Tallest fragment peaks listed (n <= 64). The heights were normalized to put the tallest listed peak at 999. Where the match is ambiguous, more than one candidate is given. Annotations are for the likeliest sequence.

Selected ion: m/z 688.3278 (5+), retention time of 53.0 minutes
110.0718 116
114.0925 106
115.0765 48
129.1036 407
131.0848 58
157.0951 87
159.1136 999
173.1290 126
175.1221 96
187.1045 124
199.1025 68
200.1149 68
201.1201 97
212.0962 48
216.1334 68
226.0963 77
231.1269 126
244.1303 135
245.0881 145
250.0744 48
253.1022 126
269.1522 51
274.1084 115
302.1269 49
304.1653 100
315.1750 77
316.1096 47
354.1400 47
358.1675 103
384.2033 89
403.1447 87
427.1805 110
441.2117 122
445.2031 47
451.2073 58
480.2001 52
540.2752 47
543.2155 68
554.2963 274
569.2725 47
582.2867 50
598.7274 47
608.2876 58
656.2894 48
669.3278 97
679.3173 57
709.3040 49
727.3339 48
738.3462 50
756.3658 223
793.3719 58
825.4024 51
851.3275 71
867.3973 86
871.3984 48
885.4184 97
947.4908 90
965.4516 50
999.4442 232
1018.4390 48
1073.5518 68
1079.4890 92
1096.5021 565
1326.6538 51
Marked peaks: immonium H = 110.0718, a2 = 159.1136, y1 = 175.1221, b2 = 187.1045, a3 = 216.1334, b3 = 244.1303, y2 = 304.1653, HDT internal = 354.1400, SADE internal = 403.1447, y3 = 441.2117, y4 = 554.2963, PNESDL internal = 656.2894, y5 = 669.3278, y19^3+ = 727.3339, y6-18 = 738.3462, y6 = 756.3658, y7-18 = 867.3973, y7 = 885.4184, y8 = 999.4442, y9-17 = 1079.4890, y9 = 1096.5021
Call: SVGVSADEISIISKHDTSTNANDPNESDLHER, probability 90%
Chemical formula: C140H225N43O58 | Theoretical neutral mass: 3436.5979 Da | Matched intensity: 52% | Bond coverage: 12 of 31 | From protein: 3-oxoacyl-(Acyl-carrier-protein) synthase (Cgl2495, Q8NMS0) | Protein positions: 2778-2809 | Protein's organism: Corynebacterium glutamicum | Measured neutral mass: 3436.603 Da

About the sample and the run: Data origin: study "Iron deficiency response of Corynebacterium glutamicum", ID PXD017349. Sample: Corynebacterium glutamicum ATCC 13032. Sample conditions: strain: ATCC 13032; genotype: wild type; material: cells; medium: glucose minimal medium; time: late exponential phase; treatment: regular iron; dose: 36 µM iron. Enzyme used for proteolysis: trypsin. The instrument used was TripleTOF 6600.